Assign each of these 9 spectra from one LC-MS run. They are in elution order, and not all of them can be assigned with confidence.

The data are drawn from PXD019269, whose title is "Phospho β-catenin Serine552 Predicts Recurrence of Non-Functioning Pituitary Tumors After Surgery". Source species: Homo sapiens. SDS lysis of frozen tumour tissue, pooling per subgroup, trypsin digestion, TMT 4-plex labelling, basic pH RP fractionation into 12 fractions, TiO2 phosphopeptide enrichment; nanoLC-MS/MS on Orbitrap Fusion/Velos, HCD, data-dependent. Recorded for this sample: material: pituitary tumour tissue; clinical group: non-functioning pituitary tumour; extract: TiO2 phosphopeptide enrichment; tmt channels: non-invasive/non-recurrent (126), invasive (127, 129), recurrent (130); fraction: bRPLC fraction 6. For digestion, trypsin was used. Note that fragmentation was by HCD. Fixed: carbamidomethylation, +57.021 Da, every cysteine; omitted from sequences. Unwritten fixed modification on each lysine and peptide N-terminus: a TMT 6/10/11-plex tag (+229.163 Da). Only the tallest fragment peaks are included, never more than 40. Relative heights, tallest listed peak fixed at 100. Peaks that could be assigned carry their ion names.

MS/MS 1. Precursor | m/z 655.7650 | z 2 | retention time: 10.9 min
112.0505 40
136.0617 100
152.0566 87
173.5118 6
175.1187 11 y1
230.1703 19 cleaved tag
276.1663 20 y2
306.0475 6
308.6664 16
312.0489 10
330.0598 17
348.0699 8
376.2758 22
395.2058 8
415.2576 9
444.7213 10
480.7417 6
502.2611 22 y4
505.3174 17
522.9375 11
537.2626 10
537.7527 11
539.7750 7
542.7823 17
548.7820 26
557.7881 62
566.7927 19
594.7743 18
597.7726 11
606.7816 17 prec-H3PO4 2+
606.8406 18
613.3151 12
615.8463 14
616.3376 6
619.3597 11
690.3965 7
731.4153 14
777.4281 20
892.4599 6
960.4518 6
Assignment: S(ph)ASSS(ph)PETR
Assignment confidence: doubtful
Close rivals: SASS(ph)S(ph)PETR, doubtful; SAS(ph)SS(ph)PETR, doubtful; S(ph)AS(ph)SSPETR, doubtful

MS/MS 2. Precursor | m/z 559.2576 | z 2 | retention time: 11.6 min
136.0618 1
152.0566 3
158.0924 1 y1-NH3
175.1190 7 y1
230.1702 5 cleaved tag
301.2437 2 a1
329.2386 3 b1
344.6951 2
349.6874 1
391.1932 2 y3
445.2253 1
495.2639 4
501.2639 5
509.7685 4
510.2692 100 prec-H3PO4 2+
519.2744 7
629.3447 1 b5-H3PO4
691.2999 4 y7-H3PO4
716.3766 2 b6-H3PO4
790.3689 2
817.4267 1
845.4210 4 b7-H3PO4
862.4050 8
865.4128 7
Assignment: VSSGS(ph)SER
Assignment confidence: doubtful
Close rivals: VS(ph)SGSSER, doubtful; VSS(ph)GSSER, doubtful
Protein match: Cytokine-like nuclear factor N-PAC (GLYR1, Q49A26)

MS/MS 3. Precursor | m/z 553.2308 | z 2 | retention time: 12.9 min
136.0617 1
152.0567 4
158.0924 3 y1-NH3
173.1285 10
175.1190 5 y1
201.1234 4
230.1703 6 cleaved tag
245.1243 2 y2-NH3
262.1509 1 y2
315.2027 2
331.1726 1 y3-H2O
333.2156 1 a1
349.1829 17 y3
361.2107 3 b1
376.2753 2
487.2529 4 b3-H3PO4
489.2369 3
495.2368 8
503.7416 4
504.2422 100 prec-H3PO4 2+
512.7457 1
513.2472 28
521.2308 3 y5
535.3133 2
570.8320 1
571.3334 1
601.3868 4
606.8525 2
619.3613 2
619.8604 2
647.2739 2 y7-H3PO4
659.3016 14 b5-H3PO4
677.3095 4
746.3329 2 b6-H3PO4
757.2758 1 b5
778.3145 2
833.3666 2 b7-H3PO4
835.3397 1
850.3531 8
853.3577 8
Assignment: MGS(ph)GDSSR
Assignment confidence: confident
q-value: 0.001; Protein match: PHD finger protein 10 (PHF10, Q8WUB8); Order taken from the database: G2-S3, G4-D5

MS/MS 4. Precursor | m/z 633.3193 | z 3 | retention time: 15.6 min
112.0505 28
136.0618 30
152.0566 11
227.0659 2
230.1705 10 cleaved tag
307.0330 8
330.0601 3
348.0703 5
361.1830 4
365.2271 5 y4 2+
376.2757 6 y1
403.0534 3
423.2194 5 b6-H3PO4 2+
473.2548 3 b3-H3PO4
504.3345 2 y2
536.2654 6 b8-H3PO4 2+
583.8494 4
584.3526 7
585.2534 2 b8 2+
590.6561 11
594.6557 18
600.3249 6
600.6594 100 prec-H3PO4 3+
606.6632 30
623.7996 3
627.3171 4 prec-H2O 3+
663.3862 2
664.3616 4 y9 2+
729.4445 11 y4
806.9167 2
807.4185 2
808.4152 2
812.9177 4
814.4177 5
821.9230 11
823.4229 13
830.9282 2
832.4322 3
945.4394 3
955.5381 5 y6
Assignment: S(ph)SSSERPEPQQK
Assignment confidence: doubtful
Close rivals: SS(ph)SSERPEPQQK, doubtful; SSS(ph)SERPEPQQK, doubtful
Protein match: SRSF protein kinase 2 (SRPK2, P78362)

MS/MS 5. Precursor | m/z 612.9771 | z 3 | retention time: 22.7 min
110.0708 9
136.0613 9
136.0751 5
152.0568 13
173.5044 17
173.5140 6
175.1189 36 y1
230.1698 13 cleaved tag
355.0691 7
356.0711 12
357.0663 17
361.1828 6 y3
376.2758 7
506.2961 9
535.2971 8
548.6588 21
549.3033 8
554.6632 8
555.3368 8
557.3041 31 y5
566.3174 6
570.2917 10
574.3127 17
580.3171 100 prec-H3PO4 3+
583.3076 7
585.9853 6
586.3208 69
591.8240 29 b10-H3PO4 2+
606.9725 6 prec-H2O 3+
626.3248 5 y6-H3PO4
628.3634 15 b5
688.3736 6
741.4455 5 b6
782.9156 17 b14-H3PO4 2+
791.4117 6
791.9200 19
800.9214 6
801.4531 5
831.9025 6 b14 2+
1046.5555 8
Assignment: AGQAALSERS(ph)PVADR
Assignment confidence: fairly confident
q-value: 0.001; Protein match: E3 ubiquitin-protein ligase TTC3 (TTC3, P53804); Order taken from the database: A1-A5, S7-S10, P11-V12, A13-D14

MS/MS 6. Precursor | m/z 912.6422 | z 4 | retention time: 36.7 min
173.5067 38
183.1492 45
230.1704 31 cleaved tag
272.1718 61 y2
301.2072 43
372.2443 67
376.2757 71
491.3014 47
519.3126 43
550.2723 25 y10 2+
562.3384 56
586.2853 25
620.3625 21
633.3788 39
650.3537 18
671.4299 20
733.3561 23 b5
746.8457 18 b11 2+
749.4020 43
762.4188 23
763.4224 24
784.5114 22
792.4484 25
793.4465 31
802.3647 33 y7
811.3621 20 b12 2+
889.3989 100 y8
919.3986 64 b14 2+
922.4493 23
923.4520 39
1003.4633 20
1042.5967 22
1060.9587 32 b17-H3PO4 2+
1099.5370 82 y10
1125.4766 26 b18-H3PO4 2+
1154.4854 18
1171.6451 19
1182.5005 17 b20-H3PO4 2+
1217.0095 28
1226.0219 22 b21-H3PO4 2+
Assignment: ESESALMEDRDESEVS(ph)DEGGSPISSEGQEPR
Assignment confidence: leaning
Close rivals: ESESALMEDRDESEVSDEGGS(ph)PISSEGQEPR, doubtful; ESESALMEDRDES(ph)EVSDEGGSPISSEGQEPR, doubtful
Protein match: Cyclin-G-associated kinase (GAK, O14976)

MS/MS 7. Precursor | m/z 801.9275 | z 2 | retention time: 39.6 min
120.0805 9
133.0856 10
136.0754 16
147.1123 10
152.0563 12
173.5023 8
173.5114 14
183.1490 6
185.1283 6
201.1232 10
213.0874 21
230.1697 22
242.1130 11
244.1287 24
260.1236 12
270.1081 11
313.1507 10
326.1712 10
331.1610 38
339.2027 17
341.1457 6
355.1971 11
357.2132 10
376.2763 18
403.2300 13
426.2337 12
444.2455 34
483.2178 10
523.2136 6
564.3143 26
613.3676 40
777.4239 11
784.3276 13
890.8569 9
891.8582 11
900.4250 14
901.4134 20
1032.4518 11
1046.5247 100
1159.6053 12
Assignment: no confident match

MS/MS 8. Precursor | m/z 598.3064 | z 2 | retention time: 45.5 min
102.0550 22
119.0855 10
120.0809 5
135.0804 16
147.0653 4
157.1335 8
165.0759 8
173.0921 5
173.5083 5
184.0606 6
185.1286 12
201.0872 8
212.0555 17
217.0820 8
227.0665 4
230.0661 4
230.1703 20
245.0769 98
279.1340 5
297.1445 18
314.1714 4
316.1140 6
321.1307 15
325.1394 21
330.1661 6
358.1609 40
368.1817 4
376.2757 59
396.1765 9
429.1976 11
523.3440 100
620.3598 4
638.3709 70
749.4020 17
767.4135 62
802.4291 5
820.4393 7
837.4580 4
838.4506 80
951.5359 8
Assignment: unidentified

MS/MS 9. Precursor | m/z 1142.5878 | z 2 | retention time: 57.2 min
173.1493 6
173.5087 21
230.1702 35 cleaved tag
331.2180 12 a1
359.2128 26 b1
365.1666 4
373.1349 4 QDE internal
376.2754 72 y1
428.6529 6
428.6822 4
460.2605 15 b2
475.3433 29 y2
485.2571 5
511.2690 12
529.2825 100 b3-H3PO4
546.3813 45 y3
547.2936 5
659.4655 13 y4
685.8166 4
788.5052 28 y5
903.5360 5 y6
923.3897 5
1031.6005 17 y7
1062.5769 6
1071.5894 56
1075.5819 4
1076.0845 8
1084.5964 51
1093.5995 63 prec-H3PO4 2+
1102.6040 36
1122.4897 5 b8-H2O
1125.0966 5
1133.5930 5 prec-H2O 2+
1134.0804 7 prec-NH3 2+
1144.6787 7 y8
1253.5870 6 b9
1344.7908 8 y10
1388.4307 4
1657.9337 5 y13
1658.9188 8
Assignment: ETS(ph)PESSLIQDEIAVK
Assignment confidence: tentative
Close rivals: ETSPES(ph)SLIQDEIAVK, tentative
Protein match: Microtubule-associated protein 2 (MAP2, P11137)